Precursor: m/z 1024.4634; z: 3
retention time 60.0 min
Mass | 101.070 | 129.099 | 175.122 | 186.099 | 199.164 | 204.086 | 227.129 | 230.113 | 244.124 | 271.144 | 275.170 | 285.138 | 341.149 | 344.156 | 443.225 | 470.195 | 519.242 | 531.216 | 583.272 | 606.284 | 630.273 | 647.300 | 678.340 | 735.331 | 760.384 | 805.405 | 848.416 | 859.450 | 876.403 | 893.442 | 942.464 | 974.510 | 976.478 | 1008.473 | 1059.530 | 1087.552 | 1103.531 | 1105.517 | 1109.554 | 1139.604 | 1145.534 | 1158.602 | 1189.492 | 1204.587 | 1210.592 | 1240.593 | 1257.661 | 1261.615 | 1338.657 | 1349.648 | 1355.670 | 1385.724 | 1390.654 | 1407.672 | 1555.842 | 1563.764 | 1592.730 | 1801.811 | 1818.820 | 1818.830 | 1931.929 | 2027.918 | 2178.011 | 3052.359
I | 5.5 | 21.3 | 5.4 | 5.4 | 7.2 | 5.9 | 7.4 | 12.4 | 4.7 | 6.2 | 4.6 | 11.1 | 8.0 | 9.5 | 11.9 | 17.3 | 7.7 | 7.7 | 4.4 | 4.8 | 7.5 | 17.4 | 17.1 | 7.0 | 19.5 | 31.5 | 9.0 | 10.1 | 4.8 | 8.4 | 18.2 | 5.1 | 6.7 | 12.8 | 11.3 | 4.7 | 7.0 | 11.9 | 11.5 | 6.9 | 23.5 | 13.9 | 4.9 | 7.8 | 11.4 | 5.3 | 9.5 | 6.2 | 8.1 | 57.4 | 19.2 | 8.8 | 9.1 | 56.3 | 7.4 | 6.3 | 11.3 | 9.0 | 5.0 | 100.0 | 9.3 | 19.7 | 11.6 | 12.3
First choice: YC(mmts)AETLNC(mmts)REEALKPLHDFANDAISR - possible, 60%
Assigned peaks: 678.34 [y12^2], 893.44 [y8], 1008.47 [y9], 1145.53 [y10], 1338.66 [y12-NH3], 1355.67 [y12]

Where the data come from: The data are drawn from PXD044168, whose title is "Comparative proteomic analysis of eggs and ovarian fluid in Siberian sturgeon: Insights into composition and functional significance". This sample is of Acipenser baerii origin. Comparative proteomic study of eggs and ovarian fluid collected from the same five hormonally stimulated Siberian sturgeon females in the spawning season. The aim was to characterise the protein composition of both materials and identify differentially abundant proteins and their functions. Peptides were produced with trypsin as the protease. Source instrument: Orbitrap Exploris 480.